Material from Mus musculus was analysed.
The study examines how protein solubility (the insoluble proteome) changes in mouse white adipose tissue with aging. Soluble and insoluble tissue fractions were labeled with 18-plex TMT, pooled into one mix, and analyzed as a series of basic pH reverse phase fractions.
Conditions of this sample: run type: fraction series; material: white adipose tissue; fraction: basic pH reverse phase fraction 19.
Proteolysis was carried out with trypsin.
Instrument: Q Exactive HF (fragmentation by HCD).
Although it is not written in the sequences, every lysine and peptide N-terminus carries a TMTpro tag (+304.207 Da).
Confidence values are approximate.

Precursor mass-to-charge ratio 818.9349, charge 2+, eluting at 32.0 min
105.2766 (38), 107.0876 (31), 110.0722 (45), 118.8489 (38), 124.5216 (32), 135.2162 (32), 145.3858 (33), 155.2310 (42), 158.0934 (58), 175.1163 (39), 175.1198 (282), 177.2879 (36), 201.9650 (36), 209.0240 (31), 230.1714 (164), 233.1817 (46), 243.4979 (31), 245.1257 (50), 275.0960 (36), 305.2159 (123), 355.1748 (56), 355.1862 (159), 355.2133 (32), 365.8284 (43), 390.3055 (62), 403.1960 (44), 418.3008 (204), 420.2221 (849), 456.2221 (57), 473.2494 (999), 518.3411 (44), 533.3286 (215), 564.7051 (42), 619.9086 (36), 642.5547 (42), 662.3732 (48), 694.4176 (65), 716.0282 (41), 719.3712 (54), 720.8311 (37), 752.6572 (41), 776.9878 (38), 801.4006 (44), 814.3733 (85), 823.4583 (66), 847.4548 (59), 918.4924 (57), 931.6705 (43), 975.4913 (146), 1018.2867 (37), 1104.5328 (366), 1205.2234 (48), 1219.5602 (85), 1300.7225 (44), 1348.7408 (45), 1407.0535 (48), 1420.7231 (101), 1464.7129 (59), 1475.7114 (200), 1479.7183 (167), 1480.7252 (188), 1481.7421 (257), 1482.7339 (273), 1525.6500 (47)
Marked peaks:
175.1198  y1
420.2221  y4
719.3712  y7
975.4913  y10
1104.5328  y11
1219.5602  y12
418.3008  b1
533.3286  b2
662.3732  b3
847.4548  b5
918.4924  b6
158.0934  y1-NH3
245.1257  y2-NH3
403.1960  y4-NH3
390.3055  a1
305.2159  tag ion
Potential peptides:
- LDEANAALDSASR, 99%
PTMs: only the fixed ones | Chemical formula: C61[13C]7H114N18[15N]2O26 | Mass error: +10.0 ppm | Share of listed intensity explained: 39% | Observed mass: 1635.855 Da | Order not fixed by the main ion series: A4-N5, A7-D9, S10-S12
Probable second peptide in the scan: LFEEPEDPSNR, 2+, precursor 818.92. Ions: y4 473.2494, b3 694.4176, y7 814.3733, b4 823.4583